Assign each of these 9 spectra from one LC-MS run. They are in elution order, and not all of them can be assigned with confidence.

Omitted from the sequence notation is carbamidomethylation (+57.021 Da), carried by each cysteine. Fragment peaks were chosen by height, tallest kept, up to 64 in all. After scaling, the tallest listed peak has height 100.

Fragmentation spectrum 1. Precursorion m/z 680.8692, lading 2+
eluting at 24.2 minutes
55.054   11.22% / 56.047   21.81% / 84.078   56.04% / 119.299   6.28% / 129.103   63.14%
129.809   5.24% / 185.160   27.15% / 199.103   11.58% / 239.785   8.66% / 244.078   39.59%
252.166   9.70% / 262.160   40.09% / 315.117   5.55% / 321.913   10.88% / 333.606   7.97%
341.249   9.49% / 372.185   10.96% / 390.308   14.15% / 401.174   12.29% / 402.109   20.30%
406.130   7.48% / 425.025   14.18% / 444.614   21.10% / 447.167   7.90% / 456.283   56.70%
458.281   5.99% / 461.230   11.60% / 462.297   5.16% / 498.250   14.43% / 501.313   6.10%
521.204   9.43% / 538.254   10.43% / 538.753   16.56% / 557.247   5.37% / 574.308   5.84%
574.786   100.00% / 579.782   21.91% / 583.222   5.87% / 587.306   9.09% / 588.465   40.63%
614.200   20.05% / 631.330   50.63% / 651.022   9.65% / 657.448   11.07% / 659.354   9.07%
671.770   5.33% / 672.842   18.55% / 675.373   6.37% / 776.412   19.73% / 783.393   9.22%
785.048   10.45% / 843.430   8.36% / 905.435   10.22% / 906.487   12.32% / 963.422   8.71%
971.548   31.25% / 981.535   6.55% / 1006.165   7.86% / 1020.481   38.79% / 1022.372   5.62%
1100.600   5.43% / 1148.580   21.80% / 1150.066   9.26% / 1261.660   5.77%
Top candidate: VLKDETTLAENK (0.99)
Explained intensity: 39% | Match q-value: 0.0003 | Observed mass: 1359.724 Da
Peak assignments:
55.054   11.22% "none" / 56.047   21.81% "none" / 84.078   56.04% "none" / 119.299   6.28% "none" / 129.103   63.14% "y1-H2O+"
129.809   5.24% "none" / 185.160   27.15% "none" / 199.103   11.58% "none" / 239.785   8.66% "none" / 244.078   39.59% "none"
252.166   9.70% "none" / 262.160   40.09% "none" / 315.117   5.55% "none" / 321.913   10.88% "none" / 333.606   7.97% "none"
341.249   9.49% "b3+" / 372.185   10.96% "y3-H2O+" / 390.308   14.15% "none" / 401.174   12.29% "none" / 402.109   20.30% "none"
406.130   7.48% "none" / 425.025   14.18% "none" / 444.614   21.10% "none" / 447.167   7.90% "none" / 456.283   56.70% "b4+"
458.281   5.99% "none" / 461.230   11.60% "y4+" / 462.297   5.16% "none" / 498.250   14.43% "none" / 501.313   6.10% "none"
521.204   9.43% "none" / 538.254   10.43% "none" / 538.753   16.56% "none" / 557.247   5.37% "none" / 574.308   5.84% "y5+"
574.786   100.00% "y10++" / 579.782   21.91% "none" / 583.222   5.87% "none" / 587.306   9.09% "none" / 588.465   40.63% "none"
614.200   20.05% "none" / 631.330   50.63% "y11++" / 651.022   9.65% "none" / 657.448   11.07% "none" / 659.354   9.07% "none"
671.770   5.33% "none" / 672.842   18.55% "none" / 675.373   6.37% "y6+" / 776.412   19.73% "y7+" / 783.393   9.22% "none"
785.048   10.45% "none" / 843.430   8.36% "none" / 905.435   10.22% "none" / 906.487   12.32% "none" / 963.422   8.71% "none"
971.548   31.25% "b9+" / 981.535   6.55% "none" / 1006.165   7.86% "none" / 1020.481   38.79% "y9+" / 1022.372   5.62% "none"
1100.600   5.43% "b10+" / 1148.580   21.80% "y10+" / 1150.066   9.26% "none" / 1261.660   5.77% "y11+"

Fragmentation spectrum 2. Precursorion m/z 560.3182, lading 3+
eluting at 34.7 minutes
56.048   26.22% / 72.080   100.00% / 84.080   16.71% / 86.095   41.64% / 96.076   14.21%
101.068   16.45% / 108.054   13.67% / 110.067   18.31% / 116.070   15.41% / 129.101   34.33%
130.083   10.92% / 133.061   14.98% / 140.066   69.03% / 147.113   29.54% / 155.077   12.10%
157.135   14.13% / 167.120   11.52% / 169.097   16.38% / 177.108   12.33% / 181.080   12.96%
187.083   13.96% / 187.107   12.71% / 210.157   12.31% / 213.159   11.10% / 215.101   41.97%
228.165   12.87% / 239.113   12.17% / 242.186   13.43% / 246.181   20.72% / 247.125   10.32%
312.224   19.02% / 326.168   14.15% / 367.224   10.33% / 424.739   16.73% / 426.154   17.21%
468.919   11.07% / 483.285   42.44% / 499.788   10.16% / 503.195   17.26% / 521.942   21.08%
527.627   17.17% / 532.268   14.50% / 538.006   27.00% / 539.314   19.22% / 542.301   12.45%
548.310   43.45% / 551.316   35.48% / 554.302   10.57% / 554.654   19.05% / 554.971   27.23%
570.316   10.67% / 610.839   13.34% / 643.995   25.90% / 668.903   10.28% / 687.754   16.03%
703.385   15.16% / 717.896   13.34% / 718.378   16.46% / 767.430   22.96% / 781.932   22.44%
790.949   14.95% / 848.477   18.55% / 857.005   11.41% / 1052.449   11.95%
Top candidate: VDQLKPGTSGHTLVVK (0.90)
Explained intensity: 33% | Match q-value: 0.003 | Observed mass: 1677.933 Da
Peak assignments:
56.048   26.22% "none" / 72.080   100.00% "Imm-V" / 84.080   16.71% "Imm-K-NH3" / 86.095   41.64% "Imm-L/I" / 96.076   14.21% "none"
101.068   16.45% "none" / 108.054   13.67% "none" / 110.067   18.31% "none" / 116.070   15.41% "none" / 129.101   34.33% "y1-H2O+"
130.083   10.92% "none" / 133.061   14.98% "none" / 140.066   69.03% "none" / 147.113   29.54% "y1+" / 155.077   12.10% "none"
157.135   14.13% "none" / 167.120   11.52% "none" / 169.097   16.38% "none" / 177.108   12.33% "none" / 181.080   12.96% "none"
187.083   13.96% "none" / 187.107   12.71% "a2+" / 210.157   12.31% "none" / 213.159   11.10% "none" / 215.101   41.97% "b2+"
228.165   12.87% "none" / 239.113   12.17% "none" / 242.186   13.43% "none" / 246.181   20.72% "y2+" / 247.125   10.32% "none"
312.224   19.02% "none" / 326.168   14.15% "none" / 367.224   10.33% "none" / 424.739   16.73% "none" / 426.154   17.21% "none"
468.919   11.07% "none" / 483.285   42.44% "none" / 499.788   10.16% "y10++" / 503.195   17.26% "none" / 521.942   21.08% "none"
527.627   17.17% "none" / 532.268   14.50% "none" / 538.006   27.00% "none" / 539.314   19.22% "y11-H2O++" / 542.301   12.45% "none"
548.310   43.45% "y11++" / 551.316   35.48% "none" / 554.302   10.57% "none" / 554.654   19.05% "precursor-NH3+++" / 554.971   27.23% "none"
570.316   10.67% "none" / 610.839   13.34% "none" / 643.995   25.90% "none" / 668.903   10.28% "y13++" / 687.754   16.03% "none"
703.385   15.16% "none" / 717.896   13.34% "none" / 718.378   16.46% "none" / 767.430   22.96% "none" / 781.932   22.44% "y15-NH3++"
790.949   14.95% "none" / 848.477   18.55% "none" / 857.005   11.41% "none" / 1052.449   11.95% "none"

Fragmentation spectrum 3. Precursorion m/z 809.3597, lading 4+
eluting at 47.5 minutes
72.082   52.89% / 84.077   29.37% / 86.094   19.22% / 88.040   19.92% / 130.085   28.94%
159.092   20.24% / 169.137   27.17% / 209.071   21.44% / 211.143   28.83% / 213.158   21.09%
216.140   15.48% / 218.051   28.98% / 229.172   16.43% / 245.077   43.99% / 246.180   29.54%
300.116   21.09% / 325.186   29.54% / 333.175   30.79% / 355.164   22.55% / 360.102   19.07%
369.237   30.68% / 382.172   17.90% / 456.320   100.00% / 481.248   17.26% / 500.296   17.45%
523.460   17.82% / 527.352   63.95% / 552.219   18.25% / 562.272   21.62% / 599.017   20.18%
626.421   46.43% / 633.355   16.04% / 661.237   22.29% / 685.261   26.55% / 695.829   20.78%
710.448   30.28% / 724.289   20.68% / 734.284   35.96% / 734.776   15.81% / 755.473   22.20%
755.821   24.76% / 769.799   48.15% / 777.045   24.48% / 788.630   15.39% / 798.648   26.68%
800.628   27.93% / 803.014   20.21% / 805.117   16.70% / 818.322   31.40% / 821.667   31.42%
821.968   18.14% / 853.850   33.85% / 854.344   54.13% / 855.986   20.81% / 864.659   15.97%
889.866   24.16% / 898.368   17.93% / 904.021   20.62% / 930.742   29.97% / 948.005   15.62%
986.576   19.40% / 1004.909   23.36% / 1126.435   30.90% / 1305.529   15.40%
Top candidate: [+42.0106]-SSNDPEHREEEDAPAADDEDTGAQVAPIVK (0.90)
Explained intensity: 39% | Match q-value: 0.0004 | Observed mass: 3233.410 Da
Peak assignments:
72.082   52.89% "Imm-V" / 84.077   29.37% "none" / 86.094   19.22% "Imm-L/I" / 88.040   19.92% "Imm-D" / 130.085   28.94% "y1-NH3+"
159.092   20.24% "none" / 169.137   27.17% "none" / 209.071   21.44% "none" / 211.143   28.83% "none" / 213.158   21.09% "none"
216.140   15.48% "none" / 218.051   28.98% "none" / 229.172   16.43% "none" / 245.077   43.99% "none" / 246.180   29.54% "y2+"
300.116   21.09% "none" / 325.186   29.54% "none" / 333.175   30.79% "none" / 355.164   22.55% "none" / 360.102   19.07% "internal-DDE"
369.237   30.68% "y7-NH3++" / 382.172   17.90% "none" / 456.320   100.00% "y4+" / 481.248   17.26% "none" / 500.296   17.45% "none"
523.460   17.82% "none" / 527.352   63.95% "y5+" / 552.219   18.25% "none" / 562.272   21.62% "none" / 599.017   20.18% "none"
626.421   46.43% "y6+" / 633.355   16.04% "none" / 661.237   22.29% "none" / 685.261   26.55% "none" / 695.829   20.78% "none"
710.448   30.28% "none" / 724.289   20.68% "none" / 734.284   35.96% "b12++" / 734.776   15.81% "none" / 755.473   22.20% "none"
755.821   24.76% "none" / 769.799   48.15% "b13++" / 777.045   24.48% "none" / 788.630   15.39% "none" / 798.648   26.68% "none"
800.628   27.93% "none" / 803.014   20.21% "none" / 805.117   16.70% "precursor-NH3++++" / 818.322   31.40% "b14++" / 821.667   31.42% "none"
821.968   18.14% "none" / 853.850   33.85% "b15++" / 854.344   54.13% "b15++ 13C" / 855.986   20.81% "none" / 864.659   15.97% "none"
889.866   24.16% "none" / 898.368   17.93% "none" / 904.021   20.62% "none" / 930.742   29.97% "none" / 948.005   15.62% "none"
986.576   19.40% "none" / 1004.909   23.36% "none" / 1126.435   30.90% "b20++" / 1305.529   15.40% "none"

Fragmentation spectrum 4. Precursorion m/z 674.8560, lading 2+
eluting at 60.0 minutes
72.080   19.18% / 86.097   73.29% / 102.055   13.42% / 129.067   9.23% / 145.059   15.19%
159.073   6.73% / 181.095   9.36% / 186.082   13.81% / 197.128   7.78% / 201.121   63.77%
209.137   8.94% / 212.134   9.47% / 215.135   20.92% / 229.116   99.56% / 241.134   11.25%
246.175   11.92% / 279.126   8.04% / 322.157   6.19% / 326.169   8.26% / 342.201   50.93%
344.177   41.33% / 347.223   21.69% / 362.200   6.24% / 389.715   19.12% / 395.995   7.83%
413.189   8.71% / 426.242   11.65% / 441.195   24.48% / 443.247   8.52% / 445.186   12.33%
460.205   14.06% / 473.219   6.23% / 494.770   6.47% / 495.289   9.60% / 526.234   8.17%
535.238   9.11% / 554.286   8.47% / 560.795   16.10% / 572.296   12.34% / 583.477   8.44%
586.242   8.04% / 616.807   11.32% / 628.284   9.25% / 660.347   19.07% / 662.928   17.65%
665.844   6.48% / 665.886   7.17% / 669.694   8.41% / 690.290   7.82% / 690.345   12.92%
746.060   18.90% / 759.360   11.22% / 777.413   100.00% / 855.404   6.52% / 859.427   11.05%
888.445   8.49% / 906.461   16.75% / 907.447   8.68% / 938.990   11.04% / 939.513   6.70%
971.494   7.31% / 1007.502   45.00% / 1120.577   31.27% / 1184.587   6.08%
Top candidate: VEITEPADFTVK (0.99)
Explained intensity: 60% | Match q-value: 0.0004 | Observed mass: 1347.697 Da
Peak assignments:
72.080   19.18% "Imm-V" / 86.097   73.29% "Imm-L/I" / 102.055   13.42% "Imm-E" / 129.067   9.23% "none" / 145.059   15.19% "none"
159.073   6.73% "none" / 181.095   9.36% "none" / 186.082   13.81% "none" / 197.128   7.78% "none" / 201.121   63.77% "a2+"
209.137   8.94% "none" / 212.134   9.47% "none" / 215.135   20.92% "none" / 229.116   99.56% "b2+" / 241.134   11.25% "none"
246.175   11.92% "none" / 279.126   8.04% "none" / 322.157   6.19% "none" / 326.169   8.26% "internal-EIT-H2O" / 342.201   50.93% "b3+"
344.177   41.33% "internal-EIT" / 347.223   21.69% "y3+" / 362.200   6.24% "none" / 389.715   19.12% "none" / 395.995   7.83% "none"
413.189   8.71% "none" / 426.242   11.65% "none" / 441.195   24.48% "none" / 443.247   8.52% "b4+" / 445.186   12.33% "none"
460.205   14.06% "none" / 473.219   6.23% "internal-EITE" / 494.770   6.47% "none" / 495.289   9.60% "none" / 526.234   8.17% "none"
535.238   9.11% "none" / 554.286   8.47% "b5-H2O+" / 560.795   16.10% "y10++" / 572.296   12.34% "b5+" / 583.477   8.44% "none"
586.242   8.04% "none" / 616.807   11.32% "y11-NH3++" / 628.284   9.25% "none" / 660.347   19.07% "none" / 662.928   17.65% "none"
665.844   6.48% "precursor-H2O++" / 665.886   7.17% "none" / 669.694   8.41% "none" / 690.290   7.82% "none" / 690.345   12.92% "none"
746.060   18.90% "none" / 759.360   11.22% "none" / 777.413   100.00% "y7+" / 855.404   6.52% "b8+" / 859.427   11.05% "none"
888.445   8.49% "y8-H2O+" / 906.461   16.75% "y8+" / 907.447   8.68% "none" / 938.990   11.04% "none" / 939.513   6.70% "none"
971.494   7.31% "none" / 1007.502   45.00% "y9+" / 1120.577   31.27% "y10+" / 1184.587   6.08% "b11-H2O+"

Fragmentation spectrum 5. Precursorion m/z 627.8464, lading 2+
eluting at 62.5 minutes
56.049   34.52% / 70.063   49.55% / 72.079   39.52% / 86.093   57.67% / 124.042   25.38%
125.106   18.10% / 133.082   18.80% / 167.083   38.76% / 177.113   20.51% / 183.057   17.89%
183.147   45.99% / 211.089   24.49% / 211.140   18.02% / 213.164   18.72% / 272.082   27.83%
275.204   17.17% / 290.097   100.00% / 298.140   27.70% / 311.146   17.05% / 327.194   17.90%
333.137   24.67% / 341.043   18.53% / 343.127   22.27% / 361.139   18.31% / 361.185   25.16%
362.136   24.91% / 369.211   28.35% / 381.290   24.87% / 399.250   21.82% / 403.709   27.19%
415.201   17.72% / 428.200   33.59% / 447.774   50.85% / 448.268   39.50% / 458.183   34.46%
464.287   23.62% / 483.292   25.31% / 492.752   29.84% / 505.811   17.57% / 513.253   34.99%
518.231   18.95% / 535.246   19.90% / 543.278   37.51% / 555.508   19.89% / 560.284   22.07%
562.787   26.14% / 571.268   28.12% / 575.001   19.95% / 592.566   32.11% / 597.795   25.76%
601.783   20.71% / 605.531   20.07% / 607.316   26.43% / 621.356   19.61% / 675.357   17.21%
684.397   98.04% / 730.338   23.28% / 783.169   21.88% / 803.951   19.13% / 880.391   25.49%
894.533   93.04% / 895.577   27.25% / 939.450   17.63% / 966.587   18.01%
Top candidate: SSDAPLPEGLIR (0.70)
Observed mass: 1253.678 Da
Peak assignments:
56.049   34.52% "none" / 70.063   49.55% "Imm-P" / 72.079   39.52% "none" / 86.093   57.67% "Imm-L/I" / 124.042   25.38% "none"
125.106   18.10% "none" / 133.082   18.80% "none" / 167.083   38.76% "none" / 177.113   20.51% "none" / 183.057   17.89% "none"
183.147   45.99% "none" / 211.089   24.49% "none" / 211.140   18.02% "none" / 213.164   18.72% "none" / 272.082   27.83% "none"
275.204   17.17% "none" / 290.097   100.00% "b3+" / 298.140   27.70% "none" / 311.146   17.05% "none" / 327.194   17.90% "none"
333.137   24.67% "a4+" / 341.043   18.53% "none" / 343.127   22.27% "b4-H2O+" / 361.139   18.31% "b4+" / 361.185   25.16% "none"
362.136   24.91% "none" / 369.211   28.35% "none" / 381.290   24.87% "none" / 399.250   21.82% "y7++" / 403.709   27.19% "none"
415.201   17.72% "none" / 428.200   33.59% "none" / 447.774   50.85% "y8++" / 448.268   39.50% "none" / 458.183   34.46% "b5+"
464.287   23.62% "none" / 483.292   25.31% "y9++" / 492.752   29.84% "none" / 505.811   17.57% "none" / 513.253   34.99% "none"
518.231   18.95% "none" / 535.246   19.90% "none" / 543.278   37.51% "a6+" / 555.508   19.89% "none" / 560.284   22.07% "none"
562.787   26.14% "none" / 571.268   28.12% "b6+" / 575.001   19.95% "none" / 592.566   32.11% "none" / 597.795   25.76% "none"
601.783   20.71% "none" / 605.531   20.07% "none" / 607.316   26.43% "none" / 621.356   19.61% "none" / 675.357   17.21% "none"
684.397   98.04% "y6+" / 730.338   23.28% "none" / 783.169   21.88% "none" / 803.951   19.13% "none" / 880.391   25.49% "none"
894.533   93.04% "y8+" / 895.577   27.25% "none" / 939.450   17.63% "none" / 966.587   18.01% "none"

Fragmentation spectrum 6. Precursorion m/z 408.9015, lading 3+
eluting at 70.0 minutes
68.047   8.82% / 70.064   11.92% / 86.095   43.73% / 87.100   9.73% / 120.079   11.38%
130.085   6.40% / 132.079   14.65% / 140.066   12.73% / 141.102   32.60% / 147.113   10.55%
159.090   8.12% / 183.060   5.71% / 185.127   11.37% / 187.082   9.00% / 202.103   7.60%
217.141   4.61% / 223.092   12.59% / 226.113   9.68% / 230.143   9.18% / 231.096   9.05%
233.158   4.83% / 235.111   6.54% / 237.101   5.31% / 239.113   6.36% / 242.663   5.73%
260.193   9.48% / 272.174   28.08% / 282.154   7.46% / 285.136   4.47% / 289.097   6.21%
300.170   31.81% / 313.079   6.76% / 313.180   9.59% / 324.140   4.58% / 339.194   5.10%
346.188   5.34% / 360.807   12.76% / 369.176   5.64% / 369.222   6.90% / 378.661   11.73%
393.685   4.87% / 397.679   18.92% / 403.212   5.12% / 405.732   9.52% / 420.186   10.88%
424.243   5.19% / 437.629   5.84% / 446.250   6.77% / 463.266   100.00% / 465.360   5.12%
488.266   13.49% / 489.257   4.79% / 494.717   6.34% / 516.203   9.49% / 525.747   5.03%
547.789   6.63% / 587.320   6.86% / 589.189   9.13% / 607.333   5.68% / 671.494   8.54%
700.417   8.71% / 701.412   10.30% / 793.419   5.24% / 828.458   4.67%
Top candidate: LWPQLVHGFK (0.99)
Explained intensity: 43% | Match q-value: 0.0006 | Observed mass: 1223.683 Da
Peak assignments:
68.047   8.82% "none" / 70.064   11.92% "Imm-P" / 86.095   43.73% "Imm-L/I" / 87.100   9.73% "Imm-L/I 13C" / 120.079   11.38% "Imm-F"
130.085   6.40% "y1-NH3+" / 132.079   14.65% "none" / 140.066   12.73% "none" / 141.102   32.60% "none" / 147.113   10.55% "y1+"
159.090   8.12% "Imm-W" / 183.060   5.71% "none" / 185.127   11.37% "none" / 187.082   9.00% "none" / 202.103   7.60% "none"
217.141   4.61% "none" / 223.092   12.59% "none" / 226.113   9.68% "none" / 230.143   9.18% "none" / 231.096   9.05% "none"
233.158   4.83% "none" / 235.111   6.54% "none" / 237.101   5.31% "none" / 239.113   6.36% "none" / 242.663   5.73% "none"
260.193   9.48% "none" / 272.174   28.08% "a2+" / 282.154   7.46% "none" / 285.136   4.47% "none" / 289.097   6.21% "none"
300.170   31.81% "b2+" / 313.079   6.76% "none" / 313.180   9.59% "none" / 324.140   4.58% "none" / 339.194   5.10% "none"
346.188   5.34% "none" / 360.807   12.76% "none" / 369.176   5.64% "none" / 369.222   6.90% "a3+" / 378.661   11.73% "none"
393.685   4.87% "none" / 397.679   18.92% "none" / 403.212   5.12% "none" / 405.732   9.52% "none" / 420.186   10.88% "none"
424.243   5.19% "none" / 437.629   5.84% "none" / 446.250   6.77% "none" / 463.266   100.00% "y8++" / 465.360   5.12% "none"
488.266   13.49% "y4+" / 489.257   4.79% "none" / 494.717   6.34% "none" / 516.203   9.49% "none" / 525.747   5.03% "none"
547.789   6.63% "y9-NH3++" / 587.320   6.86% "y5+" / 589.189   9.13% "none" / 607.333   5.68% "none" / 671.494   8.54% "none"
700.417   8.71% "y6+" / 701.412   10.30% "none" / 793.419   5.24% "none" / 828.458   4.67% "y7+"

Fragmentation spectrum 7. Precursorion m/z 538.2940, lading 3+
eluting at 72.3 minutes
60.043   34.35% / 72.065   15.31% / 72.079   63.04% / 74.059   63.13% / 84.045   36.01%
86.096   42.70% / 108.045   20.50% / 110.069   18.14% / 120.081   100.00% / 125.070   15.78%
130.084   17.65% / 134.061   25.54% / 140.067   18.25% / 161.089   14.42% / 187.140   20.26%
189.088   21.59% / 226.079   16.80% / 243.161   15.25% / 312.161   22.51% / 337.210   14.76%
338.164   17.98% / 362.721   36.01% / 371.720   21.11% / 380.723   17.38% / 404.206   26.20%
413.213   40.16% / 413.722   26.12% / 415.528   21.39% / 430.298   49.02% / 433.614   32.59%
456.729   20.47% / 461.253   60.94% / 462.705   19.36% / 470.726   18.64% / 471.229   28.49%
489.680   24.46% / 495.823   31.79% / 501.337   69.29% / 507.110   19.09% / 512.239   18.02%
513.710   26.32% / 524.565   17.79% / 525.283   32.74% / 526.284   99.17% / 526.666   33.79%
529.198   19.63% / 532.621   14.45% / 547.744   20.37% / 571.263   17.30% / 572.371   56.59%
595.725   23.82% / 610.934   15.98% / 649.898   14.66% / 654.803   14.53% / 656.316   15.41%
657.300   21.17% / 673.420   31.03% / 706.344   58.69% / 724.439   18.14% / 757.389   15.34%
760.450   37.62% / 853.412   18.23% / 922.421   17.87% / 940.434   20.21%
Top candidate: VPHLGSDFSTAAGLLK (0.99)
Explained intensity: 45% | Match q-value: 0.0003 | Observed mass: 1611.860 Da
Peak assignments:
60.043   34.35% "Imm-S" / 72.065   15.31% "none" / 72.079   63.04% "Imm-V" / 74.059   63.13% "y1++" / 84.045   36.01% "none"
86.096   42.70% "Imm-L/I" / 108.045   20.50% "none" / 110.069   18.14% "Imm-H" / 120.081   100.00% "Imm-F" / 125.070   15.78% "none"
130.084   17.65% "y1-NH3+" / 134.061   25.54% "none" / 140.067   18.25% "none" / 161.089   14.42% "none" / 187.140   20.26% "y3++"
189.088   21.59% "none" / 226.079   16.80% "none" / 243.161   15.25% "none" / 312.161   22.51% "none" / 337.210   14.76% "y7++"
338.164   17.98% "none" / 362.721   36.01% "none" / 371.720   21.11% "y8-H2O++" / 380.723   17.38% "y8++" / 404.206   26.20% "none"
413.213   40.16% "none" / 413.722   26.12% "none" / 415.528   21.39% "none" / 430.298   49.02% "y4+" / 433.614   32.59% "none"
456.729   20.47% "none" / 461.253   60.94% "none" / 462.705   19.36% "none" / 470.726   18.64% "b9++" / 471.229   28.49% "none"
489.680   24.46% "none" / 495.823   31.79% "none" / 501.337   69.29% "y5+" / 507.110   19.09% "none" / 512.239   18.02% "b10-H2O++"
513.710   26.32% "none" / 524.565   17.79% "none" / 525.283   32.74% "none" / 526.284   99.17% "none" / 526.666   33.79% "none"
529.198   19.63% "none" / 532.621   14.45% "precursor-NH3+++" / 547.744   20.37% "none" / 571.263   17.30% "none" / 572.371   56.59% "y6+"
595.725   23.82% "none" / 610.934   15.98% "none" / 649.898   14.66% "none" / 654.803   14.53% "none" / 656.316   15.41% "none"
657.300   21.17% "none" / 673.420   31.03% "y7+" / 706.344   58.69% "b7+" / 724.439   18.14% "none" / 757.389   15.34% "y15++"
760.450   37.62% "y8+" / 853.412   18.23% "b8+" / 922.421   17.87% "b9-H2O+" / 940.434   20.21% "b9+"

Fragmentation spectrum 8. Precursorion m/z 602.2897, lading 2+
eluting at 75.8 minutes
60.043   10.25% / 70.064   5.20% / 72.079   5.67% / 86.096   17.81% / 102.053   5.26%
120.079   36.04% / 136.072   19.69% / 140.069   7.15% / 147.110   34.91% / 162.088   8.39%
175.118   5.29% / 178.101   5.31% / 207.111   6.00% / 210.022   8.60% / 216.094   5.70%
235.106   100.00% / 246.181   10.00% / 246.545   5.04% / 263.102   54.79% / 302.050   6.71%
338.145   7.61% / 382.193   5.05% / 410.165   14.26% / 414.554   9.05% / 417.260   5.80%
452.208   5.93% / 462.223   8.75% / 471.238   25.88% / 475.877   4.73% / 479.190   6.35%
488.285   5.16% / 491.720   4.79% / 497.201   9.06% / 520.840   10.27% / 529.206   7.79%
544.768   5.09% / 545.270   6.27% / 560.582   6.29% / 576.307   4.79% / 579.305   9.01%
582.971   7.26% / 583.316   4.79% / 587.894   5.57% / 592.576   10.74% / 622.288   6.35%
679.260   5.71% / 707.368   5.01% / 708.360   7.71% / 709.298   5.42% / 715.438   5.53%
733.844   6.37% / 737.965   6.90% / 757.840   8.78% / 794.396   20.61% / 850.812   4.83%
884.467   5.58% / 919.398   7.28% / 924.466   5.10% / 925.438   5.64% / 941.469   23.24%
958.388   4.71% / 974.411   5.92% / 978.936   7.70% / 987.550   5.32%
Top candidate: DFFSQFGEVK (0.99)
Explained intensity: 57% | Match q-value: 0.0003 | Observed mass: 1202.565 Da
Peak assignments:
60.043   10.25% "Imm-S" / 70.064   5.20% "none" / 72.079   5.67% "Imm-V" / 86.096   17.81% "none" / 102.053   5.26% "Imm-E"
120.079   36.04% "Imm-F" / 136.072   19.69% "none" / 140.069   7.15% "none" / 147.110   34.91% "y1+" / 162.088   8.39% "none"
175.118   5.29% "none" / 178.101   5.31% "none" / 207.111   6.00% "none" / 210.022   8.60% "none" / 216.094   5.70% "internal-SQ"
235.106   100.00% "a2+" / 246.181   10.00% "y2+" / 246.545   5.04% "none" / 263.102   54.79% "b2+" / 302.050   6.71% "none"
338.145   7.61% "none" / 382.193   5.05% "none" / 410.165   14.26% "b3+" / 414.554   9.05% "none" / 417.260   5.80% "none"
452.208   5.93% "none" / 462.223   8.75% "y8-H2O++" / 471.238   25.88% "y8++" / 475.877   4.73% "none" / 479.190   6.35% "b4-H2O+"
488.285   5.16% "none" / 491.720   4.79% "none" / 497.201   9.06% "b4+" / 520.840   10.27% "none" / 529.206   7.79% "none"
544.768   5.09% "y9++" / 545.270   6.27% "y9++ 13C" / 560.582   6.29% "none" / 576.307   4.79% "none" / 579.305   9.01% "y5+"
582.971   7.26% "none" / 583.316   4.79% "none" / 587.894   5.57% "none" / 592.576   10.74% "none" / 622.288   6.35% "none"
679.260   5.71% "none" / 707.368   5.01% "y6+" / 708.360   7.71% "none" / 709.298   5.42% "none" / 715.438   5.53% "none"
733.844   6.37% "none" / 737.965   6.90% "none" / 757.840   8.78% "none" / 794.396   20.61% "y7+" / 850.812   4.83% "none"
884.467   5.58% "none" / 919.398   7.28% "none" / 924.466   5.10% "none" / 925.438   5.64% "none" / 941.469   23.24% "y8+"
958.388   4.71% "b8+" / 974.411   5.92% "none" / 978.936   7.70% "none" / 987.550   5.32% "none"

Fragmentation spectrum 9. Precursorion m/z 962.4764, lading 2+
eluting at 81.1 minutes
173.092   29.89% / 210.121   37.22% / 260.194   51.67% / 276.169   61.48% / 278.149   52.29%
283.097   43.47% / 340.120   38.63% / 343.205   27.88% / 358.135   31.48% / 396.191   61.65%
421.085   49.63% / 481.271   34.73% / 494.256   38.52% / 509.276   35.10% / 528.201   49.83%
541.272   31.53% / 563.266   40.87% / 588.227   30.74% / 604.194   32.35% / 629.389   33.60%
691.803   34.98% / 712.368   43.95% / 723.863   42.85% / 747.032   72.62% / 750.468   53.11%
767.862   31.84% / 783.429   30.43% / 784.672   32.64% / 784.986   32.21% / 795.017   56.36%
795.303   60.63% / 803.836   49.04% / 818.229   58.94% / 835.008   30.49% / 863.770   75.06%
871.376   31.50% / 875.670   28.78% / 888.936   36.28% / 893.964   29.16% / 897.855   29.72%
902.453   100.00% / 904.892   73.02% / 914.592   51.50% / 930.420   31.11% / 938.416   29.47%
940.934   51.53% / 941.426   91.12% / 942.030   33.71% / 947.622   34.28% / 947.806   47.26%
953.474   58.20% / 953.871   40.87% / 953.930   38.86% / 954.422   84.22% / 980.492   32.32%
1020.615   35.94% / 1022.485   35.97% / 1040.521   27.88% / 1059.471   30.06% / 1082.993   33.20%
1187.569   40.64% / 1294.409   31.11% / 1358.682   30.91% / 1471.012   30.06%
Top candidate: [-17.0265]-QGNLLGTAFHPELTADTR (0.90)
Explained intensity: 7% | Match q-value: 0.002 | Observed mass: 1922.938 Da
Peak assignments:
173.092   29.89% "none" / 210.121   37.22% "none" / 260.194   51.67% "none" / 276.169   61.48% "y2+" / 278.149   52.29% "none"
283.097   43.47% "none" / 340.120   38.63% "none" / 343.205   27.88% "none" / 358.135   31.48% "none" / 396.191   61.65% "b4+"
421.085   49.63% "none" / 481.271   34.73% "none" / 494.256   38.52% "none" / 509.276   35.10% "b5+" / 528.201   49.83% "none"
541.272   31.53% "none" / 563.266   40.87% "none" / 588.227   30.74% "none" / 604.194   32.35% "none" / 629.389   33.60% "none"
691.803   34.98% "none" / 712.368   43.95% "none" / 723.863   42.85% "none" / 747.032   72.62% "none" / 750.468   53.11% "none"
767.862   31.84% "none" / 783.429   30.43% "none" / 784.672   32.64% "none" / 784.986   32.21% "none" / 795.017   56.36% "none"
795.303   60.63% "none" / 803.836   49.04% "none" / 818.229   58.94% "none" / 835.008   30.49% "none" / 863.770   75.06% "none"
871.376   31.50% "none" / 875.670   28.78% "none" / 888.936   36.28% "none" / 893.964   29.16% "none" / 897.855   29.72% "none"
902.453   100.00% "none" / 904.892   73.02% "none" / 914.592   51.50% "none" / 930.420   31.11% "none" / 938.416   29.47% "none"
940.934   51.53% "none" / 941.426   91.12% "none" / 942.030   33.71% "none" / 947.622   34.28% "none" / 947.806   47.26% "none"
953.474   58.20% "none" / 953.871   40.87% "none" / 953.930   38.86% "none" / 954.422   84.22% "none" / 980.492   32.32% "none"
1020.615   35.94% "none" / 1022.485   35.97% "none" / 1040.521   27.88% "none" / 1059.471   30.06% "none" / 1082.993   33.20% "none"
1187.569   40.64% "none" / 1294.409   31.11% "none" / 1358.682   30.91% "y12+" / 1471.012   30.06% "none"

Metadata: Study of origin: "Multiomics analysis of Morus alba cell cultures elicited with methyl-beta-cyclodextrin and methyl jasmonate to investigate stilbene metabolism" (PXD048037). Derived from Morus alba. Experimental condition: material: suspension culture cells; extract: total protein, phenol extraction, tryptic digest. Enzymatic digestion was performed using trypsin. Instrument: 6550 iFunnel Q-TOF LC/MS, CID.